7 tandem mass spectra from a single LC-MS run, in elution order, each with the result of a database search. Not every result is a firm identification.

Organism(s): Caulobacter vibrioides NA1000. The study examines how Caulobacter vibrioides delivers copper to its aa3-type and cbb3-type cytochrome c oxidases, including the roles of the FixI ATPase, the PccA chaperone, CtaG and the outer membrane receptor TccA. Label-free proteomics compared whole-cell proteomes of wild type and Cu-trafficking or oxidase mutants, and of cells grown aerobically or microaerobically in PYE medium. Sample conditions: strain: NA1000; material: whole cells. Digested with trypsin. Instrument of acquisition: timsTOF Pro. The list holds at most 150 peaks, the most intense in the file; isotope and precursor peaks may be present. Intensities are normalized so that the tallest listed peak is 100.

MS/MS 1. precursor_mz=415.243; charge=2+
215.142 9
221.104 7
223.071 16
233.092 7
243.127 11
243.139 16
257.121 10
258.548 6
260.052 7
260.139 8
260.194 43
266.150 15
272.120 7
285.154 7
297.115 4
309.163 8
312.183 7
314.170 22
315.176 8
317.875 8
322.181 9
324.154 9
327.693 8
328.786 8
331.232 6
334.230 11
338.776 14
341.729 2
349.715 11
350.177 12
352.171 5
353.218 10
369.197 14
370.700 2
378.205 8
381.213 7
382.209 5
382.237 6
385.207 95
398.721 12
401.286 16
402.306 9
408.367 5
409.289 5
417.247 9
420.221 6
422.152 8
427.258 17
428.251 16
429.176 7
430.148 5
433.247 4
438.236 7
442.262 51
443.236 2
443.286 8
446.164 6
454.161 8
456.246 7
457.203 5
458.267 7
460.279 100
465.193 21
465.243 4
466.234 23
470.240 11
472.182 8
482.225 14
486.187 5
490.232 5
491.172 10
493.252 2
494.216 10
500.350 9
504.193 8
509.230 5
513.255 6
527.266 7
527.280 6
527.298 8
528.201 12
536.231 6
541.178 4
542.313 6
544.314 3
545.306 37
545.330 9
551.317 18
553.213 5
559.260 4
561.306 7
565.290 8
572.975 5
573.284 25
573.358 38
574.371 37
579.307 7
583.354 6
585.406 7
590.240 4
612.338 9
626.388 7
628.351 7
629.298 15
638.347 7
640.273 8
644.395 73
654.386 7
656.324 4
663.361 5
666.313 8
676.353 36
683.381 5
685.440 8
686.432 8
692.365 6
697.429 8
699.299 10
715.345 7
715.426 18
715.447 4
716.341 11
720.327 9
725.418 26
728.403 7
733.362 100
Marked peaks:
b3 257.121
y2 260.194
AIE internal 314.170
AIE internal iso1 315.176
y3 331.232
y7-NH3²⁺ 349.715
AAIE internal 385.207
y4-H2O 442.262
y4 460.279
b5-NH3 482.225
y5 573.358
y6-H2O 626.388
y6 644.395
y7-H2O 697.429
y7 715.426
ID: NAAIEAIK (firm)

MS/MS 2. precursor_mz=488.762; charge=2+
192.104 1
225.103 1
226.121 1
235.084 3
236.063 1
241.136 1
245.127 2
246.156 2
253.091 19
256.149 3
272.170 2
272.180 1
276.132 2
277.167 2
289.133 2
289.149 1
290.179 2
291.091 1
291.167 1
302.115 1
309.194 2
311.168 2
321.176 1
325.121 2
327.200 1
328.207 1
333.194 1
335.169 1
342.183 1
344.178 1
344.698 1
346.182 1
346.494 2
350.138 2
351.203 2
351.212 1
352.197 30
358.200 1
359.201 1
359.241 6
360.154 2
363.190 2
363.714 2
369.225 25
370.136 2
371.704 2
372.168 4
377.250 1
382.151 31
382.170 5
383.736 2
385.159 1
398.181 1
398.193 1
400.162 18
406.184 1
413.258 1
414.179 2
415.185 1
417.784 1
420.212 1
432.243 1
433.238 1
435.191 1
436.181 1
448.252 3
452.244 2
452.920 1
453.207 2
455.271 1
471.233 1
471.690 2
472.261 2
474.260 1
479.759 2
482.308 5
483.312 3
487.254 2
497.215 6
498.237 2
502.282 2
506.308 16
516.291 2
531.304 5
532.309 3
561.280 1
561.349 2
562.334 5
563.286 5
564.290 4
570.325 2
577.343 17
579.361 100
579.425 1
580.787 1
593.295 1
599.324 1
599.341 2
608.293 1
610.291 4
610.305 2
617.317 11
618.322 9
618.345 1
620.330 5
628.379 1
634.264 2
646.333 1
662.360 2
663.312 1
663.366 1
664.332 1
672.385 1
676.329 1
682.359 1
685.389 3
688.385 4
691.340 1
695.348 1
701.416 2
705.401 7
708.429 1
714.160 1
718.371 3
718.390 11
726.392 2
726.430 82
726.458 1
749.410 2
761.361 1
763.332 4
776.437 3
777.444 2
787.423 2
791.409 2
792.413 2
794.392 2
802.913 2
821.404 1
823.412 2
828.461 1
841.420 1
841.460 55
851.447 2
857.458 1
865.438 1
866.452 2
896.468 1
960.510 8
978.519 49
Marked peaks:
y2 246.156
y3 359.241
b4-H2O 382.170
b5-H2O 453.207
prec-H2O²⁺ 479.759
y4 506.308
y5 577.343
y6-NH3 688.385
y6 705.401
y7 776.437
y7 iso1 777.444
ID: EAAQAFLAR (good)
Further peaks fit a co-eluting peptide: HDFPLPPR, 2+, precursor 489.76. Ions: b2 253.091, y2 272.170, y3 369.225, b3 400.162, y4 482.308, b4 497.215, y5 579.361, y6 726.430, y7 841.460

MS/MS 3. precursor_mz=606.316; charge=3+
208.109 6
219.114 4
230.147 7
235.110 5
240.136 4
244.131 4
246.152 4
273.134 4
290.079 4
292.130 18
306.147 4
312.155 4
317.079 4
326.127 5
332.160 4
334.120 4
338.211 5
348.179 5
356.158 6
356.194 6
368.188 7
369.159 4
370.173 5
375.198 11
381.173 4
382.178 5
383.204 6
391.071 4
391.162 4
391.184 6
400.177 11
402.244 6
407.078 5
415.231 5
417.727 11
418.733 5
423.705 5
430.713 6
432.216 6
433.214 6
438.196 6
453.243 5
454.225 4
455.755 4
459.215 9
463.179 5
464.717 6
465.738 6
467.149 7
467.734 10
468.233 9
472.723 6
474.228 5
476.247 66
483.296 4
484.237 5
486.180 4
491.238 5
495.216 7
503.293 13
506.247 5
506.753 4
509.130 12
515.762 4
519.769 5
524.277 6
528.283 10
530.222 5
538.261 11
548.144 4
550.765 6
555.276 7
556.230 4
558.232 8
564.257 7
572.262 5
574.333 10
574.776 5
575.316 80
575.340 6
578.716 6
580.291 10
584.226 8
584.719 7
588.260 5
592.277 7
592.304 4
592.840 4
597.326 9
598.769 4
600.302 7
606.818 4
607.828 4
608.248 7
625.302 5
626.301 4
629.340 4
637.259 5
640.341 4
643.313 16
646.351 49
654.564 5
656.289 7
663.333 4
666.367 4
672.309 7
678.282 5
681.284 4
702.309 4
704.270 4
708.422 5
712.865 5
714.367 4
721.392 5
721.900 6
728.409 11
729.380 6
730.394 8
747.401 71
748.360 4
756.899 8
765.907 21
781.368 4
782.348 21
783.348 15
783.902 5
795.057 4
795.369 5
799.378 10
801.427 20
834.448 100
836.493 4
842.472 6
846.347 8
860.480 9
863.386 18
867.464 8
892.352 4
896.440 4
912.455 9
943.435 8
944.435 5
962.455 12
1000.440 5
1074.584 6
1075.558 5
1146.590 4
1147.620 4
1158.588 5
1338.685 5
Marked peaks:
b4-H2O 369.159
y3 402.244
y7²⁺ 417.727
y8²⁺ 453.243
y4 503.293
b6 558.232
y5 574.333
y5 iso1 575.340
prec-H2O³⁺ 600.302
b8-H2O 781.368
b8-NH3 782.348
b8-NH3 iso1 783.348
b8 799.378
y7 834.448
b9 912.455
ID: NNGTNGLQLAPYATVQR (good)

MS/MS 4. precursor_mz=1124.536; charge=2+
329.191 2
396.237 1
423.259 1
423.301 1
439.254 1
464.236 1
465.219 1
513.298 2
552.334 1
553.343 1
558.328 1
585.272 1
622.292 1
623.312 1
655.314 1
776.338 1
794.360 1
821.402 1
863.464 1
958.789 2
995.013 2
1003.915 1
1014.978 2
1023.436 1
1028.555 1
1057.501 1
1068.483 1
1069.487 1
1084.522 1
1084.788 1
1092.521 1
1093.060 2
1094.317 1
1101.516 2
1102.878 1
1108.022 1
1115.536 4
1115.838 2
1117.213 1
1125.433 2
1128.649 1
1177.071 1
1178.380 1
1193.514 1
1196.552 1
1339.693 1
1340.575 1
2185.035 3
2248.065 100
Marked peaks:
y3-CH4SO 329.191
b4 423.301
y4 464.236
b5 552.334
y6 622.292
y8-H2O 776.338
y8 794.360
prec-H2O²⁺ 1115.536
y12 1193.514
b13 1339.693
y13 1340.575
prec 2248.065
ID: IPLVEGQGNFGNIDGDSAAAM[Oxidation]R (tentative)

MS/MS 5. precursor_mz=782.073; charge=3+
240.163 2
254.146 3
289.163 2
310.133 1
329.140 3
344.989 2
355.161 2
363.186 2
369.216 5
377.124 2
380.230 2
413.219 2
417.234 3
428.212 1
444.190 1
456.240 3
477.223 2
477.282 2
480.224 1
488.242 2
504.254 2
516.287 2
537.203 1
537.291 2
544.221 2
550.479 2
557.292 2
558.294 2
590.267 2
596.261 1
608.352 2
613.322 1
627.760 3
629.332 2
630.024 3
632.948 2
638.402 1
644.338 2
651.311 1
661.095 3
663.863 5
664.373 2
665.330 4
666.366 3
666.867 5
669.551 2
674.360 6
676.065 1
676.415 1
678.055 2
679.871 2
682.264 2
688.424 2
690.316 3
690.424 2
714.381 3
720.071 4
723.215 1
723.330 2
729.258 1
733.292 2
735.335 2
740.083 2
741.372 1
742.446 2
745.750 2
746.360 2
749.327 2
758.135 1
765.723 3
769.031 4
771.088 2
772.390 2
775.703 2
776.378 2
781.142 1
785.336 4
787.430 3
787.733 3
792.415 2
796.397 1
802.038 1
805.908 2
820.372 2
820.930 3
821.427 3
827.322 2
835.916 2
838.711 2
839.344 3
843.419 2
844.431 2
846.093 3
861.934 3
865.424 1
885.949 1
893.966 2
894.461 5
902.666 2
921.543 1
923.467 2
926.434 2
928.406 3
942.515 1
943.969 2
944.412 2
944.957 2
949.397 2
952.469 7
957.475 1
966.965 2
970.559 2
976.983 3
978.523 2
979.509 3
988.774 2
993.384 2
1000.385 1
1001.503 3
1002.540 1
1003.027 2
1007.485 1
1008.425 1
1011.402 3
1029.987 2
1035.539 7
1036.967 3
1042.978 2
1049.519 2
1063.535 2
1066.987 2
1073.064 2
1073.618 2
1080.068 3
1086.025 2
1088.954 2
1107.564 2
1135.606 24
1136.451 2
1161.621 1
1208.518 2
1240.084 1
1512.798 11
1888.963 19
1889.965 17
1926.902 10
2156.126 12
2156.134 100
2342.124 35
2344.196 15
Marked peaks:
b5 456.240
b6 557.292
y12²⁺ 663.863
y5 688.424
y15²⁺ 792.415
y16²⁺ 820.930
y16²⁺ iso1 821.427
y17-NH3²⁺ 885.949
y17²⁺ 894.461
y8-NH3 970.559
y14 1512.798
y18 1888.963
y18 iso1 1889.965
y21 2156.126
prec 2344.196
ID: TSPGITFGAGEGGQPLADRPFIR (good)

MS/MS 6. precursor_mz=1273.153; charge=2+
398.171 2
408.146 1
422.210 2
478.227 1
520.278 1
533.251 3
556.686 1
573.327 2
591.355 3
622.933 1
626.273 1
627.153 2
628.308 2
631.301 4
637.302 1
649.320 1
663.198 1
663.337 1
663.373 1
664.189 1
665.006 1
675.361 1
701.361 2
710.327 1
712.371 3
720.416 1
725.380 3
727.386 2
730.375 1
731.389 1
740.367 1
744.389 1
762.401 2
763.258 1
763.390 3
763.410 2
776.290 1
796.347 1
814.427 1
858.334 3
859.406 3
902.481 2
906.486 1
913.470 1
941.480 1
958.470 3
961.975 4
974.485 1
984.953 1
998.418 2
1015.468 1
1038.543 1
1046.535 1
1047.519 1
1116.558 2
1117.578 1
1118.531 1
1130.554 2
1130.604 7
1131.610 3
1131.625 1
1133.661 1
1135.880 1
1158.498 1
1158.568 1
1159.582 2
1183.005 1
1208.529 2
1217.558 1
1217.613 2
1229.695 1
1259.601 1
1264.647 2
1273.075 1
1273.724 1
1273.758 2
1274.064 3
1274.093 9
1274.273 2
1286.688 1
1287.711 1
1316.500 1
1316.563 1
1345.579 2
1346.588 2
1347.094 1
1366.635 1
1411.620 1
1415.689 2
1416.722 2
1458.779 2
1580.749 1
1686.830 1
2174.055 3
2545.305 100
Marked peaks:
y5 591.355
b8 631.301
b9-H2O 712.371
b9 730.375
b10 859.406
b11 958.470
y11 1130.604
y11 iso1 1131.610
b13 1158.568
b13 iso1 1159.582
y12 1229.695
b14 1259.601
prec-NH3²⁺ 1264.647
y13 1286.688
b16 1415.689
y15 1458.779
prec 2545.305
ID: AGSSTGAVVEVEATGVPAGWGAPLYAK (good)

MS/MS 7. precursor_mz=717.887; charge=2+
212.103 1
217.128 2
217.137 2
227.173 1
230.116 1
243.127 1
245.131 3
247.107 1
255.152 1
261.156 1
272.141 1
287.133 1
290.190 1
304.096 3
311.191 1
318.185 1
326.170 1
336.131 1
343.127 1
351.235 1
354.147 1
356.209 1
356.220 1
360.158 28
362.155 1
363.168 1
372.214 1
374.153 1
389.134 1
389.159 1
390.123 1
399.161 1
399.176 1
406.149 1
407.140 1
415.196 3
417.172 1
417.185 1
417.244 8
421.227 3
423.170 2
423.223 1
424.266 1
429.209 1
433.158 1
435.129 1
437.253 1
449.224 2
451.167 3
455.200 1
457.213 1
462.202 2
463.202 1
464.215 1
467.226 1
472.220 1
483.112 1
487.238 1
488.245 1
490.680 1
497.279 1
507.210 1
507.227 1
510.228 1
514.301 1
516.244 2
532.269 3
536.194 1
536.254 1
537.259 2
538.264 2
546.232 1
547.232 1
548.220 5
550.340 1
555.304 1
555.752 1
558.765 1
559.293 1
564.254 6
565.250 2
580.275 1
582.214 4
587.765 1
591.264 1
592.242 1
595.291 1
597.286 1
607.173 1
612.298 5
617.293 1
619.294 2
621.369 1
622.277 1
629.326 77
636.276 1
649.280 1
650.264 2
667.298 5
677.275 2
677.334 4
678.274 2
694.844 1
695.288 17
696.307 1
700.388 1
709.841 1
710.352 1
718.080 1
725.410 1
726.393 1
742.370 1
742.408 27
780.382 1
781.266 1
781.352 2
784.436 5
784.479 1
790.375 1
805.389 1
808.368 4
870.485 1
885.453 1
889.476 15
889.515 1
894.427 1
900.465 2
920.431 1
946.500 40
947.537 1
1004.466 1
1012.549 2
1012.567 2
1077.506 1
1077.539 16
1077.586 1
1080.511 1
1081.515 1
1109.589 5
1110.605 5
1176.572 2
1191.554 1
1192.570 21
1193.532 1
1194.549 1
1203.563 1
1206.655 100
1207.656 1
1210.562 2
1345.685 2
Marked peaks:
b3 326.170
b4 423.223
y3 437.253
y4 550.340
y9²⁺ 555.304
y5 621.369
y6 784.436
y8 1012.549
y9 1109.589
y10 1206.655
y10 iso1 1207.656
ID: DIPPLDYALVYR (good)
Further peaks fit a co-eluting peptide: MLDMGFIPDIER, 2+, precursor 718.85. Ions: b2 245.131, b3 360.158, y3 417.244, b5 548.220, y5 629.326, b6 695.288, y6 742.408, y7 889.476, y8 946.500, y9 1077.539, y10 1192.570